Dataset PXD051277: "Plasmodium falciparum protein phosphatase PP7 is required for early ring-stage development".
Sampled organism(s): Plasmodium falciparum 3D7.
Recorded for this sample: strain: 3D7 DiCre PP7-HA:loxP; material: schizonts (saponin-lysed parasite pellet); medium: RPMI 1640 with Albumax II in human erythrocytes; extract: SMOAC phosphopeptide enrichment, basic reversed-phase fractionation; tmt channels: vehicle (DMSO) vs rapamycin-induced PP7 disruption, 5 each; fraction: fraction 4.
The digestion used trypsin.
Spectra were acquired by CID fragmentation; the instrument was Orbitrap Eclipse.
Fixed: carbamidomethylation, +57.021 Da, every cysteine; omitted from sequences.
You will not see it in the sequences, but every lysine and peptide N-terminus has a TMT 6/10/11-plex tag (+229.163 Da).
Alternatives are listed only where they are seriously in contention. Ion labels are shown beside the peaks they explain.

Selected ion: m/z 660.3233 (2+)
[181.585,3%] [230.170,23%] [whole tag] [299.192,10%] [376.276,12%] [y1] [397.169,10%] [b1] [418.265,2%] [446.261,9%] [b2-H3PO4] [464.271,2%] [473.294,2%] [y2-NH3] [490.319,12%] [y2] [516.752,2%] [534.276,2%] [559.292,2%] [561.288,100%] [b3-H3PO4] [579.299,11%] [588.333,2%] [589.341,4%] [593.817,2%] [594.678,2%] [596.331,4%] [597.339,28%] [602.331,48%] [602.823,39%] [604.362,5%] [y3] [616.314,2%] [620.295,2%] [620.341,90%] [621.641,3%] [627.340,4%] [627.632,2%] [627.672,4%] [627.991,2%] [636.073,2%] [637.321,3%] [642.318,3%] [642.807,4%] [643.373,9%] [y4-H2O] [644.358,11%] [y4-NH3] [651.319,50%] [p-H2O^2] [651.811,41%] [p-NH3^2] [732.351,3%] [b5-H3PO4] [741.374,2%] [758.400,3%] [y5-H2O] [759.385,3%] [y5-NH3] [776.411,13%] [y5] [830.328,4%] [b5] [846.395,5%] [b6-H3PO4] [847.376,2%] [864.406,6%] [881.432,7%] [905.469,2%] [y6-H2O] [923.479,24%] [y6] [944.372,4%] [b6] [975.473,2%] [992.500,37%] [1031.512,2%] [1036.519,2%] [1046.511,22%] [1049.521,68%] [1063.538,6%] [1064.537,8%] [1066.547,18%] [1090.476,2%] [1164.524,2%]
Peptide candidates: {"S[Phospho]FDGNNK": 0.99}
Mods: phosphorylation on S1
Molecular formula: C48[13C]8H89N12[15N]2O20P
Theoretical neutral mass: 1318.6324 Da
Precursor error: -0.3 ppm
Share of listed intensity explained: 42%
Bonds covered: 5 of 6
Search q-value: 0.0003
From protein: Uncharacterized protein (PF3D7_0914500, Q8I307)